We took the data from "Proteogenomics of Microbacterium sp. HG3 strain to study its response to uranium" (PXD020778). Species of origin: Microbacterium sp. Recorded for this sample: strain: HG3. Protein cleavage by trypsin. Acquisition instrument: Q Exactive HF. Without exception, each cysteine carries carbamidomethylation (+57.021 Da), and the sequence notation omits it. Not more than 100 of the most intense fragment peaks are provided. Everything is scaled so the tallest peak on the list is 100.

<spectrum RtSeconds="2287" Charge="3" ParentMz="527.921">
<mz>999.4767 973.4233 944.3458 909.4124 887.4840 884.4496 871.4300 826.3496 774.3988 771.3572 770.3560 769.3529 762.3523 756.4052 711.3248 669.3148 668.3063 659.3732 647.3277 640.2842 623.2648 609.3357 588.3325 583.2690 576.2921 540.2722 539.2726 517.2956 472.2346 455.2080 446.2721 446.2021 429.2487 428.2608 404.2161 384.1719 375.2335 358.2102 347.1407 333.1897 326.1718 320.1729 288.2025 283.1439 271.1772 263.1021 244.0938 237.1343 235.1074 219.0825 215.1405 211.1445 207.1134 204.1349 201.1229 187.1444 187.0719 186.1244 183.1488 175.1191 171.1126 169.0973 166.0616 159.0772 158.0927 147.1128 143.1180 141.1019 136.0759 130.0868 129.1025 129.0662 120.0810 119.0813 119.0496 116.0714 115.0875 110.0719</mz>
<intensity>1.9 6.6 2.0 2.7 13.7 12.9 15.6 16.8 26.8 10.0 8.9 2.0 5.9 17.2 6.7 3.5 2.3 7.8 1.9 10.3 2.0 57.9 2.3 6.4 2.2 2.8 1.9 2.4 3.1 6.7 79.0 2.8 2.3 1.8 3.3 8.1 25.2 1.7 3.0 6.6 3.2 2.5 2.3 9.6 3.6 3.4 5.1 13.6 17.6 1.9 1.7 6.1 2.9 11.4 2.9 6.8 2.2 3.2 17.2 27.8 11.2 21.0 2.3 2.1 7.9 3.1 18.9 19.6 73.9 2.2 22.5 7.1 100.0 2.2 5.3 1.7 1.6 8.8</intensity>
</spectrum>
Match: VHM[+15.9949]AQGADFYASLR
P(correct): 0.99
Elemental formula: C69H104N20O21S; Monoisotopic mass: 1580.7406 Da; Bond coverage: 12 of 13
Interpreted peaks:
120.0810: imm F
446.2721: y4
136.0759: imm Y
609.3357: y5
175.1191: y1
375.2335: y3
235.1074: int(YA)
756.4052: y6
826.3496: b8
871.4300: y7
237.1343: b2
640.2842: b6
110.0719: imm H
384.1719: b3
158.0927: y1-NH3
129.0662: int(GA)
455.2080: b4
711.3248: b7
973.4233: b9
583.2690: b5
762.3523: b8-CH4SO
244.0938: int(GAD)
271.1772: y2-NH3
263.1021: int(DF)
347.1407: int(M[+15.9949]AQ)
201.1229: int(SL)
207.1134: int(YA-CO)
320.1729: b3-CH4SO
429.2487: y4-NH3
288.2025: y2
187.0719: int(AD)
576.2921: b6-CH4SO
159.0772: int(AS)
623.2648: b6-NH3
647.3277: b7-CH4SO
428.2608: y4-H2O
358.2102: y3-NH3